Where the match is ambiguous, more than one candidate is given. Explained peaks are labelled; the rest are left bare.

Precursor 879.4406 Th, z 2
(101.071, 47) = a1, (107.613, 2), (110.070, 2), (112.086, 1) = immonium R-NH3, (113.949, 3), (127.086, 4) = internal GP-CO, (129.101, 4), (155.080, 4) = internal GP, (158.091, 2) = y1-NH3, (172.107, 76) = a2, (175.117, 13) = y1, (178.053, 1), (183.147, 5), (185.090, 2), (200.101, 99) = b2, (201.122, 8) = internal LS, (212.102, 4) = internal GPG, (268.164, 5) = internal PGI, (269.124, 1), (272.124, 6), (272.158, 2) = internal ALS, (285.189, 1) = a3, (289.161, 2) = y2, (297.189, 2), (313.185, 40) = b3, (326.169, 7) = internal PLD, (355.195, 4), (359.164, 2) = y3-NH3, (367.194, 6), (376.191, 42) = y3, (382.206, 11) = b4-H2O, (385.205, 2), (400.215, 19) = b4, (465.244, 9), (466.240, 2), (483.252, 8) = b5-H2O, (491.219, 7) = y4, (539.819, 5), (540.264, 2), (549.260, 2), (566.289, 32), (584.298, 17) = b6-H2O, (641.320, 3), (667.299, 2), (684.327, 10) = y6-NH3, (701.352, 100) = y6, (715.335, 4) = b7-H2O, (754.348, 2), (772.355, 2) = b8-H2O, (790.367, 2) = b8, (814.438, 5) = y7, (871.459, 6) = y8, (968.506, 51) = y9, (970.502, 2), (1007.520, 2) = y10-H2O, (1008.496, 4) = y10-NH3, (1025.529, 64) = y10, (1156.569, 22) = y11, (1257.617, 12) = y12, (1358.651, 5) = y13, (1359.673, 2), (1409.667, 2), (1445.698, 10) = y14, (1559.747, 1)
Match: [Carbamidomethyl]-AALSTTMGPGIPLDSNR
Match probability: 75%
Lower-ranked matches: something else (25%)

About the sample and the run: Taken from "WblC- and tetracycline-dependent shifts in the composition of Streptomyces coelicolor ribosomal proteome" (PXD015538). The analysed material came from Streptomyces coelicolor A3(2). YEME cultures treated with 0.25 µg/ml tetracycline for 2 h; 70S ribosomes purified by sucrose gradient, urea denatured, reduced, alkylated, trypsin digested, C18 cleaned; nanoLC C18 100 min gradient, Q Exactive HCD, label-free quantification in MaxQuant. Sample conditions: strain: A3(2); material: 70S ribosome fraction; genotype: wblC deletion mutant; treatment: tetracycline; dose: 0.25 µg/ml; time: 2 h. The proteins were cleaved with trypsin. Mass spectrometer: Q Exactive. Fragmentation method: HCD.